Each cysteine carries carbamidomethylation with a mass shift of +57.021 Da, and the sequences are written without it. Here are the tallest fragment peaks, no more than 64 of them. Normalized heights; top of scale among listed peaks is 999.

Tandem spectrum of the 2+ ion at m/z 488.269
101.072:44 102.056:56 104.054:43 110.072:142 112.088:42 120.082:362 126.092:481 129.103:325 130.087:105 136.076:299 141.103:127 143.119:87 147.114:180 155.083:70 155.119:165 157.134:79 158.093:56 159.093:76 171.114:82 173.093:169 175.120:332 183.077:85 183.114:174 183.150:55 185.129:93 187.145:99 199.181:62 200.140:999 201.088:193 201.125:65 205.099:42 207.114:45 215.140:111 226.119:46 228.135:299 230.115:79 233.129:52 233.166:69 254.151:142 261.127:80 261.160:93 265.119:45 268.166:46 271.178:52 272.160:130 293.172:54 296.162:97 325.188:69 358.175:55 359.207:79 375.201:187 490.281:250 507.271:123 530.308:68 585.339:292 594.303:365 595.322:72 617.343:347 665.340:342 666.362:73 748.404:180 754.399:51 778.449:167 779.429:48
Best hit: NIYPINNK
Match probability: 0.98
PTMs: none | Calculated monoisotopic mass: 974.5185 Da | Explained intensity: 33% | Backbone bonds with an ion: 5 of 7 | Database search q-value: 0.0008 | Protein match: Large ribosomal subunit protein uL5m (CAALFM_C207680WA, A0A1D8PHY2) | Residues: 122-129 | Organism: Candida albicans | Neutral mass: 974.523 Da | Residues the ladder does not order: N1-I2, P4-I5
Identified fragments: 147.11 [y1], 261.16 [y2], 375.20 [y3], 585.34 [y5], 293.17 [y5++], 748.40 [y6], 228.14 [b2], 129.10 [y1-H2O], 130.09 [y1-NH3], 358.18 [y3-NH3], 200.14 [a2], 325.19 [int PIN], 136.08 [imm(Y)]

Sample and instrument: The specimen is from Candida albicans. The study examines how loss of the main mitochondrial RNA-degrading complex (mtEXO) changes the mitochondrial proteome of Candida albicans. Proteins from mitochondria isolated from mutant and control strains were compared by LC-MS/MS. Recorded for this sample: material: isolated mitochondria; extract: FASP trypsin digest. Protease used: trypsin. Acquisition details: instrument LTQ Orbitrap Elite, fragmentation HCD.